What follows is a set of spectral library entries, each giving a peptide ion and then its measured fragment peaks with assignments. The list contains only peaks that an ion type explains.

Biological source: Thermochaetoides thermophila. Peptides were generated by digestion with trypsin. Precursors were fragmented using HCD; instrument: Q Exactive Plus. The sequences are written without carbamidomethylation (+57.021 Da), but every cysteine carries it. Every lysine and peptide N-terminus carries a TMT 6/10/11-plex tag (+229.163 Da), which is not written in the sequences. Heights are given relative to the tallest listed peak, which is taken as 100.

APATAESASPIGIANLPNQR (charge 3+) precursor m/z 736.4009
159.0761(6%) internal SA
175.1186(9%) y1
183.1488(32%) internal PI-CO
201.0867(6%) internal AE
211.1437(11%) internal PI
230.1696(18%) cleaved tag
268.1648(26%) internal PIG
301.2065(19%) b1
355.1964(6%) internal SPIG
381.2484(5%) internal PIGI
469.3000(13%) b3
497.2450(16%) y4-NH3
514.2720(78%) y4
552.3342(15%) b4-H2O
570.3436(46%) b4
596.8433(7%) y11^2+
627.3564(19%) y5
641.3808(57%) b5
741.3987(46%) y6
770.4233(50%) b6
795.4090(5%) y7-NH3
812.4362(74%) y7
839.4448(25%) b7-H2O
857.4550(31%) b7
900.5007(7%) a8
910.4841(12%) b8-H2O
925.5208(26%) y8
928.4925(37%) b8
965.5133(5%) y9-NH3
982.5410(100%) y9
987.5303(9%) a9
997.5135(36%) b9-H2O
1015.5239(68%) b9
1095.6260(20%) y10
1175.6498(5%) y11-NH3
1192.6775(77%) y11
1225.6632(5%) b11
1279.7091(15%) y12
1282.6810(7%) b12
Probability: 99%